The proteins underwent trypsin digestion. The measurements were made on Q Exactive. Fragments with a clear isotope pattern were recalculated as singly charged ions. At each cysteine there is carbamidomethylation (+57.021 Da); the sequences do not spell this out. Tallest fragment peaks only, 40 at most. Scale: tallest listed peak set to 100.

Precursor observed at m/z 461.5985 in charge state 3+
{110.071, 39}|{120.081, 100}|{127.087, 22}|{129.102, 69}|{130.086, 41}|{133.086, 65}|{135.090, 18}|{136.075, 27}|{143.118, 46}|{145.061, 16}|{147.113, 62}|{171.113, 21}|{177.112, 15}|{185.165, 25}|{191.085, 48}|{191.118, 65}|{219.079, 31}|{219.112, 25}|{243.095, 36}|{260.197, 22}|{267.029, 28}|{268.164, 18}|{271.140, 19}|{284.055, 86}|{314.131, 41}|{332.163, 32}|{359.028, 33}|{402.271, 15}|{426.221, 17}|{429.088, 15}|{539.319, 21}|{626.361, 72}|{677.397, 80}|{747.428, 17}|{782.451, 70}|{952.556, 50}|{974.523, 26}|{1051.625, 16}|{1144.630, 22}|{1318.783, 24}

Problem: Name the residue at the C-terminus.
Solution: Lysine (K).

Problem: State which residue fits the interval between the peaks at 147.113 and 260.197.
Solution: Gap 113.084: leucine or isoleucine (L/I), residue mass 113.084.

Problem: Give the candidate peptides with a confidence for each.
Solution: M(ox)ALVGLGVSHAALK
Confidence in the match: very high, 99%
Alternatives: none found

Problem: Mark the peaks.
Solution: immonium H 110.071; y1-H2O 129.102; y1-NH3 130.086; y1 147.113; a2 191.085; b2 219.079; y2 260.197; b3-CH4SO 268.164; b3 332.163; y4 402.271; y6 626.361; y8 782.451; y10 952.556; y11 1051.625

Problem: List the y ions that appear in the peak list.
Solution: y1, y2, y4, y6, y8, y10 and y11.